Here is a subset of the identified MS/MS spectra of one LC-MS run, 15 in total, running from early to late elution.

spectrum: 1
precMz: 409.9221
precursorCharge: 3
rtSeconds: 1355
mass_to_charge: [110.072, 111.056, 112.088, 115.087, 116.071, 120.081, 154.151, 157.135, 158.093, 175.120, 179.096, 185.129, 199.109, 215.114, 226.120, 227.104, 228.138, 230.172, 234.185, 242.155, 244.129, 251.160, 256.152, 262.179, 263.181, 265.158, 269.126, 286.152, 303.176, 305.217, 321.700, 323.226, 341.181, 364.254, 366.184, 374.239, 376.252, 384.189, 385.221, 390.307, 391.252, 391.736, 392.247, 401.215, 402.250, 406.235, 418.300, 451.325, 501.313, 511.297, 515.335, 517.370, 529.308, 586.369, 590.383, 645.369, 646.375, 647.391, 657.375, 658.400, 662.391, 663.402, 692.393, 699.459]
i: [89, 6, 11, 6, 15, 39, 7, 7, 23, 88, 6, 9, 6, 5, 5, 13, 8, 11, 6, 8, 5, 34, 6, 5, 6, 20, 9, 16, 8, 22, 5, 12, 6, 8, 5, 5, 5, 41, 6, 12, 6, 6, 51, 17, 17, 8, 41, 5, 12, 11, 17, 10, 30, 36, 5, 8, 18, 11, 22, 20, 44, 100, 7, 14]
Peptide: [TMTpro]-SHLAIVQR
ID confidence: 99%
Peak identities:
110.072 imm H
112.088 imm R-NH3
157.135 internal-LA-CO
158.093 y1-NH3
175.120 y1
185.129 internal-LA
256.152 b2-H2O^2+
265.158 b2^2+
286.152 y2-NH3
303.176 y2
305.217 tag ion
321.700 b3^2+
364.254 a1
385.221 y3-NH3
392.247 b1
402.250 y3
501.313 a2
511.297 b2-H2O
515.335 y4
529.308 b2
586.369 y5
699.459 y6

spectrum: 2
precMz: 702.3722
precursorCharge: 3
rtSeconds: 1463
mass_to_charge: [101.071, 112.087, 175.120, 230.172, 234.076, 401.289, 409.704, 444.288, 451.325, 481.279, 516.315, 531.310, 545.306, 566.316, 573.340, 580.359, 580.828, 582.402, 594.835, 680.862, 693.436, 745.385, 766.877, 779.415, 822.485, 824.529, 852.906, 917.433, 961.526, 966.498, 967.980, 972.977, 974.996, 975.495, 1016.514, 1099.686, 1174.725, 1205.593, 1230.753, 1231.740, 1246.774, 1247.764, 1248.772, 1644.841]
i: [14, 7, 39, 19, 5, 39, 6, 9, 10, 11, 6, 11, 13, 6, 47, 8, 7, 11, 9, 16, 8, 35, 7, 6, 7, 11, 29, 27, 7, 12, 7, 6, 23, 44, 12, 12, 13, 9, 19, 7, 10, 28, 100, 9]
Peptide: [TMTpro]-RPSTQSQVGDGDGDLIR
ID confidence: 99%
Peak identities:
101.071 imm Q
112.087 imm R-NH3
175.120 y1
401.289 y3
481.279 b6^2+
516.315 y4
545.306 b7^2+
573.340 y5
594.835 b8^2+
680.862 b10^2+
745.385 y7
766.877 b12^2+
852.906 b14^2+
917.433 y9
961.526 b6
1016.514 y10

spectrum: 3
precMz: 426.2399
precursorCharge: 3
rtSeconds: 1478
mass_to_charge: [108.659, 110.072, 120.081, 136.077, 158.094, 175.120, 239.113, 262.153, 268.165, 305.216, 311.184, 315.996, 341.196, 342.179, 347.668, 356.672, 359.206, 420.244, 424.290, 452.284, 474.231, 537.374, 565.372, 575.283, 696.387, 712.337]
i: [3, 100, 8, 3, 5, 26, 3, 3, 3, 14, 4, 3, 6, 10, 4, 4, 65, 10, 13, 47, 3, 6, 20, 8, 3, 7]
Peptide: [TMTpro]-FIHTDPSR
ID confidence: 99%
Peak identities:
110.072 imm H
120.081 imm F
158.094 y1-NH3
175.120 y1
239.113 internal-HT
262.153 y2
305.216 tag ion
341.196 y3-H2O
342.179 y3-NH3
347.668 y6-H2O^2+
356.672 y6^2+
359.206 y3
420.244 precursor-H2O^3+
424.290 a1
452.284 b1
474.231 y4
537.374 a2
565.372 b2
575.283 y5
712.337 y6

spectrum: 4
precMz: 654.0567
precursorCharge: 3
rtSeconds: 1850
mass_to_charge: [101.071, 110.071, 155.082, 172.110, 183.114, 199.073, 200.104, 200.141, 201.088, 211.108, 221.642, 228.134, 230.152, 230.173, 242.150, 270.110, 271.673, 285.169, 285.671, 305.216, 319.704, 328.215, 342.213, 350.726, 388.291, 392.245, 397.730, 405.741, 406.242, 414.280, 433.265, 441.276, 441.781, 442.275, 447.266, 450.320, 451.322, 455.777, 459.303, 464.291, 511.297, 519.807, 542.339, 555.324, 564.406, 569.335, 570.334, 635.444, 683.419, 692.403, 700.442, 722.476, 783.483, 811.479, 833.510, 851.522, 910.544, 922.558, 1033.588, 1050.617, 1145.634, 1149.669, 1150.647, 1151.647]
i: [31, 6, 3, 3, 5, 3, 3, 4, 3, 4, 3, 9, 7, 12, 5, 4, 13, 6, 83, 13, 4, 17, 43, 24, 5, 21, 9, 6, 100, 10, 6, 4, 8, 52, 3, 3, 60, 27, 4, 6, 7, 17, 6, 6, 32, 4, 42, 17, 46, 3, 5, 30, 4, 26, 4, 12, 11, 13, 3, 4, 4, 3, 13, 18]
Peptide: [TMTpro]-HQLQVQAESALK[TMTpro]
ID confidence: 99%
Peak identities:
101.071 imm Q
110.071 imm H
172.110 internal-QA-CO
200.104 internal-QA
200.141 internal-QV-CO
201.088 internal-AE
221.642 b1^2+
228.134 internal-QV
242.150 internal-QL
285.671 b2^2+
305.216 tag ion
342.213 b3^2+
397.730 b4-NH3^2+
406.242 b4^2+
414.280 a1
442.275 b1
447.266 b5-NH3^2+
451.322 y1
455.777 b5^2+
511.297 b6-NH3^2+
519.807 b6^2+
542.339 a2
555.324 b7^2+
564.406 y2
570.334 b2
635.444 y3
683.419 b3
722.476 y4
783.483 a4
811.479 b4
833.510 y5-H2O
851.522 y5
910.544 b5
922.558 y6
1033.588 y7-NH3
1050.617 y7

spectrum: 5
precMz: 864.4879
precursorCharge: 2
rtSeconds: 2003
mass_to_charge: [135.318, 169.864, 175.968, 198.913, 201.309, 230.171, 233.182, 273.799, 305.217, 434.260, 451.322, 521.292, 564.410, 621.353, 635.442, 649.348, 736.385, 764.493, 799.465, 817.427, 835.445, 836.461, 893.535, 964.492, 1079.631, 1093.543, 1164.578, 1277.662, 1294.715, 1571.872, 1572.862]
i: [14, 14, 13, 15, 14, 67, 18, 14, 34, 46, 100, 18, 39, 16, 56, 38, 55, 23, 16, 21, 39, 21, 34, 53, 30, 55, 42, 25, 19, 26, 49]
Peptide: [TMTpro]-ESQSVEEALK[TMTpro]
ID confidence: 99%
Peak identities:
305.217 tag ion
434.260 b1
451.322 y1
521.292 b2
564.410 y2
621.353 a3
635.442 y3
649.348 b3
736.385 b4
764.493 y4
817.427 b5-H2O
835.445 b5
893.535 y5
964.492 b6
1079.631 y7
1093.543 b7
1164.578 b8
1277.662 b9
1294.715 y9

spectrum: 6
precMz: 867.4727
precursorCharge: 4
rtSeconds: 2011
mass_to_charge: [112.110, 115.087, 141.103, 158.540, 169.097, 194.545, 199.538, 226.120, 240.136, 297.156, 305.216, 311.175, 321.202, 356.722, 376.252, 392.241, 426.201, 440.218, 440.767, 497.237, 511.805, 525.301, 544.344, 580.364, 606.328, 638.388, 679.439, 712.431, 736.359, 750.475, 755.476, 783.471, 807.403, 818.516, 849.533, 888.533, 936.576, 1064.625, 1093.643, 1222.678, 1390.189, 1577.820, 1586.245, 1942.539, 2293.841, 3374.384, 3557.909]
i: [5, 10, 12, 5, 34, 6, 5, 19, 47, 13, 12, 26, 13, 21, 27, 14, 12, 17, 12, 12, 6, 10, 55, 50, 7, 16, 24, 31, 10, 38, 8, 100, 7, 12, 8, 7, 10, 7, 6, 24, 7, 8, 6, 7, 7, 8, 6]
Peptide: [TMTpro]-APAPAAPAAAEPQAEAPAAAASSEQSVAVK[TMTpro]E
ID confidence: 90%
Peak identities:
141.103 internal-PA-CO
169.097 internal-PA
226.120 internal-PQ
240.136 internal-APA
297.156 internal-PQA
305.216 tag ion
311.175 internal-APAA
376.252 b1
426.201 internal-AEPQ
440.218 internal-PAAAE
497.237 internal-PQAEA
544.344 b3
580.364 y2
679.439 y3
712.431 b5
750.475 y4
755.476 a6
783.471 b6
849.533 y5
936.576 y6
1064.625 y7
1093.643 b10
1222.678 b11

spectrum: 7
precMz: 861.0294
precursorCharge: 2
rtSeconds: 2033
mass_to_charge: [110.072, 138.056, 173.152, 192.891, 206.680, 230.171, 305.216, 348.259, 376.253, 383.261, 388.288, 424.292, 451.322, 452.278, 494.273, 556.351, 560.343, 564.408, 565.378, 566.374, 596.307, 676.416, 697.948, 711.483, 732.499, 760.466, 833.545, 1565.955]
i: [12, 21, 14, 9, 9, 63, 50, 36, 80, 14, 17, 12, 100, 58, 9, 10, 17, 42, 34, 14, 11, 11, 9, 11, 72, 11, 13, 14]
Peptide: [TMTpro]-APSISQTPALK[TMTpro]
ID confidence: 99%
Peak identities:
305.216 tag ion
348.259 a1
376.253 b1
451.322 y1
560.343 b3
564.408 y2
732.499 y4
760.466 b5
833.545 y5

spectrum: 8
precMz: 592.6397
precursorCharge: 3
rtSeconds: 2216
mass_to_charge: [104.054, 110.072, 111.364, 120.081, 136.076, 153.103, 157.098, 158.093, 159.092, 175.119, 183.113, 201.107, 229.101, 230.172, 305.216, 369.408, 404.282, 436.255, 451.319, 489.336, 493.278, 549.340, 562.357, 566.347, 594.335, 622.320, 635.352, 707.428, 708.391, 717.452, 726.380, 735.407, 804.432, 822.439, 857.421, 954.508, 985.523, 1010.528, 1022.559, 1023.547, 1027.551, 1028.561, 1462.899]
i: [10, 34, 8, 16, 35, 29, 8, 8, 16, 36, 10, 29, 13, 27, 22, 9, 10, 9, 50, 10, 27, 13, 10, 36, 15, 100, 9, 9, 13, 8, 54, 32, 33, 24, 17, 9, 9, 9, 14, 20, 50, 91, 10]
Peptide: [TMTpro]-GMEISPMC[Carbamidomethyl]DK[TMTpro]
ID confidence: 99%
Peak identities:
104.054 imm M
305.216 tag ion
451.319 y1
493.278 b2
566.347 y2
622.320 b3
726.380 y3
735.407 b4
804.432 b5-H2O
822.439 b5
857.421 y4

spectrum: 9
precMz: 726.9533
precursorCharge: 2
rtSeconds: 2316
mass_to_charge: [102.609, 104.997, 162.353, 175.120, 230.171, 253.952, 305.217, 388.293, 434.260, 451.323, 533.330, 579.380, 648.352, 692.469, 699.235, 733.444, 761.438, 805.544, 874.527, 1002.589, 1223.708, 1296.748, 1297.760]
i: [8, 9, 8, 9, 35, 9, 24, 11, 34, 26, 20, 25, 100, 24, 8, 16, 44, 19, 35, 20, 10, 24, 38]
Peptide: [TMTpro]-EVDILQK[TMTpro]
ID confidence: 99%
Peak identities:
305.217 tag ion
434.260 b1
451.323 y1
533.330 b2
579.380 y2
648.352 b3
692.469 y3
733.444 a4
761.438 b4
805.544 y4
874.527 b5
1002.589 b6

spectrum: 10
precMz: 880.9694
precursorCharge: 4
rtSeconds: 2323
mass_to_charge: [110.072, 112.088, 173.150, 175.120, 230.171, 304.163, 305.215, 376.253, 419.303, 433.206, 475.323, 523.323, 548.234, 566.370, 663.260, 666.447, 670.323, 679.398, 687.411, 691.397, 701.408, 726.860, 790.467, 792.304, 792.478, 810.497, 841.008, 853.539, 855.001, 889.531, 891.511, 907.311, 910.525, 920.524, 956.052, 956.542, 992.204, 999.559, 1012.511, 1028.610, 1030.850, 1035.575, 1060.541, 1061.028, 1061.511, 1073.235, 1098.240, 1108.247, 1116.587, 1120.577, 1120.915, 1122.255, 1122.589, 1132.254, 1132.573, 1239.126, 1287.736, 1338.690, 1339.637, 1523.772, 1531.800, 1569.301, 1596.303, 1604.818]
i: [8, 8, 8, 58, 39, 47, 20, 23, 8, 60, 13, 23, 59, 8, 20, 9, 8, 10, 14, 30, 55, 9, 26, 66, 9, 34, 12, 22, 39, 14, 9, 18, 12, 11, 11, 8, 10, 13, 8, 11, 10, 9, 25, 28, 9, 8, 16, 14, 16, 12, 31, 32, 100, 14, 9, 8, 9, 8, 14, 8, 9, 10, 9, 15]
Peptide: [TMTpro]-AVSEVVRPASTPPIMASAIK[TMTpro]DEDDEER
ID confidence: 99%
Peak identities:
112.088 imm R-NH3
175.120 y1
304.163 y2
305.215 tag ion
376.253 b1
433.206 y3
475.323 b2
523.323 b7^2+
548.234 y4
663.260 y5
670.323 y8^2+
691.397 b4
701.408 b11^2+
726.860 y9^2+
790.467 b5
792.304 y6
855.001 b14^2+
889.531 b6
910.525 b21^3+
920.524 b15^2+
999.559 b17^2+
1028.610 b7-NH3
1060.541 y16^2+
1073.235 b25^3+
1339.637 y8

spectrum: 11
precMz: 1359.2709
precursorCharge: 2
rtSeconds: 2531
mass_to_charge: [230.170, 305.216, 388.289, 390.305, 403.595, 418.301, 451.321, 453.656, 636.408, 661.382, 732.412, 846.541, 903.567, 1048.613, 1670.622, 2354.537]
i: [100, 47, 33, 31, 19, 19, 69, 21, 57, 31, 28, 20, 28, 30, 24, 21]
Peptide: [TMTpro]-LNEAK[TMTpro]EEFTSGGPLGQK[TMTpro]
ID confidence: 90%
Peak identities:
305.216 tag ion
390.305 a1
418.301 b1
451.321 y1
636.408 y3
661.382 b3
732.412 b4
846.541 y5
903.567 y6

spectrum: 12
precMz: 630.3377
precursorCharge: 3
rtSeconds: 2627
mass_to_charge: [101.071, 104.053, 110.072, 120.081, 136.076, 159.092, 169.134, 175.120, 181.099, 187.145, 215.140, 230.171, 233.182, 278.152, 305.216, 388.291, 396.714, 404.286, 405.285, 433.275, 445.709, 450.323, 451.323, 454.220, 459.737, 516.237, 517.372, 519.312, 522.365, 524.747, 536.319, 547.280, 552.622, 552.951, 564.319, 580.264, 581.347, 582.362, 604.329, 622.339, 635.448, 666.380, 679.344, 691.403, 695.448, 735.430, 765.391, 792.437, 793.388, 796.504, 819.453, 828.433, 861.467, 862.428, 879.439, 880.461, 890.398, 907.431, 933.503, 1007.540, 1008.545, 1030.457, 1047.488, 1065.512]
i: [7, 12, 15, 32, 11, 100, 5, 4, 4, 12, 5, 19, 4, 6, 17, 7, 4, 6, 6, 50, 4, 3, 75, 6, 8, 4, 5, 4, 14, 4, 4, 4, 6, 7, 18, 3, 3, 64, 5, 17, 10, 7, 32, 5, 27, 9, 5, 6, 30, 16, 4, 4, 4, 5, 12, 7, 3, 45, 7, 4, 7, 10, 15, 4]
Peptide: [TMTpro]-QMDNNWTLMK[TMTpro]
ID confidence: 99%
Peak identities:
101.071 imm Q
104.053 imm M
159.092 imm W
187.145 internal-TL-CO
215.140 internal-TL
305.216 tag ion
405.285 a1
433.275 b1
451.323 y1
536.319 a2
564.319 b2
582.362 y2
679.344 b3
695.448 y3
765.391 a4
793.388 b4
796.504 y4
879.439 a5
890.398 b5-NH3
907.431 b5

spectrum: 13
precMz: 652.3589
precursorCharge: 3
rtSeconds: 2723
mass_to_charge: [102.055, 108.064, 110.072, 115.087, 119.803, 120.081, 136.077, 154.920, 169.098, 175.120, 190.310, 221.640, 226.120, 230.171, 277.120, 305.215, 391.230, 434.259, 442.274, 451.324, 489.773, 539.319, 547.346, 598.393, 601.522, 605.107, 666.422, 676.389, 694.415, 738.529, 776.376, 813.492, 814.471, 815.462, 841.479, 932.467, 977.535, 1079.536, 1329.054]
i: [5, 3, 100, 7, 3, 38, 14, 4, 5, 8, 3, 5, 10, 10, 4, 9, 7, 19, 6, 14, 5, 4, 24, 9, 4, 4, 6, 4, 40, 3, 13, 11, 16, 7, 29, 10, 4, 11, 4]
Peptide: [TMTpro]-EIFFHYSEFK[TMTpro]
ID confidence: 99%
Peak identities:
102.055 imm E
110.072 imm H
120.081 imm F
136.077 imm Y
277.120 internal-EF
305.215 tag ion
434.259 b1
451.324 y1
489.773 b5^2+
547.346 b2
598.393 y2
666.422 a3
694.415 b3
813.492 a4
814.471 y4
841.479 b4
977.535 y5

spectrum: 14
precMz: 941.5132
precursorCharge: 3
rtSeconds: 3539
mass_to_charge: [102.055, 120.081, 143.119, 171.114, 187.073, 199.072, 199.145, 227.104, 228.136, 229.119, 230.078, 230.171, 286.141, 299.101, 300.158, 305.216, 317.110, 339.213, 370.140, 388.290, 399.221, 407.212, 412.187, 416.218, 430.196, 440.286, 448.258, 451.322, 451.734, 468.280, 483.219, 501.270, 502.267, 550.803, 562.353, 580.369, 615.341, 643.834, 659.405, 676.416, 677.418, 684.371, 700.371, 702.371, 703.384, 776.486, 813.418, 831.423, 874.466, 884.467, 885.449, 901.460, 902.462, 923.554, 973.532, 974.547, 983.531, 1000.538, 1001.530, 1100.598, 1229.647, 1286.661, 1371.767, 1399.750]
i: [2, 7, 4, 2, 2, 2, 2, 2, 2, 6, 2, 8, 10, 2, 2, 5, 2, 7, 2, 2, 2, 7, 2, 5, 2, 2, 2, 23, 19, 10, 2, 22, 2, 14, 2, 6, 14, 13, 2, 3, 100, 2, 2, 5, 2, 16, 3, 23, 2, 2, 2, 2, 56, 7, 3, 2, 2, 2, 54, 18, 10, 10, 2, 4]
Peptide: [TMTpro]-YFSEAVVEGLASDGGLFVPEK[TMTpro]
ID confidence: 99%
Peak identities:
102.055 imm E
120.081 imm F
143.119 internal-AV-CO
171.114 internal-AV
187.073 internal-EG
199.145 internal-VV
227.104 internal-PE
228.136 internal-GGL
229.119 internal-VE
230.078 internal-DGG
286.141 internal-VEG
300.158 internal-EAV
305.216 tag ion
317.110 internal-SDGG
339.213 y3^2+
440.286 a1
451.322 y1
468.280 b1
562.353 y2-H2O
580.369 y2
659.405 y3-H2O
677.418 y3
684.371 b3-H2O
703.384 y11-H2O^2+
776.486 y4
813.418 b4-H2O
831.423 b4
874.466 a5
902.462 b5
923.554 y5
973.532 a6
1001.530 b6
1100.598 b7
1229.647 b8
1286.661 b9
1399.750 b10

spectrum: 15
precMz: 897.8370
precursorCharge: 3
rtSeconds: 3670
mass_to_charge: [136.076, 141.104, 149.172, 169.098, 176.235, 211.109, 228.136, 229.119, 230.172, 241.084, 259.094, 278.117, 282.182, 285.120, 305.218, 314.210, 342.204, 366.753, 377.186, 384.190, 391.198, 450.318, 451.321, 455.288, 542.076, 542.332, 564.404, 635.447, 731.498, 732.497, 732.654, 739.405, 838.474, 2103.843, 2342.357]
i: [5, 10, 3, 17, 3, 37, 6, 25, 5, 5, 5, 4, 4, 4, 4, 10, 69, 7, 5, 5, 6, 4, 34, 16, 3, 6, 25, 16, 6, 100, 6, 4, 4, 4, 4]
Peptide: [Acetyl]-SVLISQSVINYVEEENIPALK[TMTpro]
ID confidence: 90%
Peak identities:
136.076 imm Y
141.104 internal-PA-CO
169.098 internal-PA
211.109 b2-H2O
228.136 internal-IN
229.119 b2
241.084 internal-EE-H2O
259.094 internal-EE
278.117 internal-NY
282.182 internal-IPA
305.218 tag ion
314.210 a3
342.204 b3
366.753 y4^2+
377.186 internal-NYV
391.198 internal-INY
451.321 y1
455.288 b4
564.404 y2
635.447 y3
732.497 y4
739.405 b7-H2O
838.474 b8-H2O

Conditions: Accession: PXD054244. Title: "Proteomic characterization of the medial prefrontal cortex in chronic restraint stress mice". Sample organism: Mus musculus. The protease here was trypsin. The instrument was Orbitrap Fusion Lumos.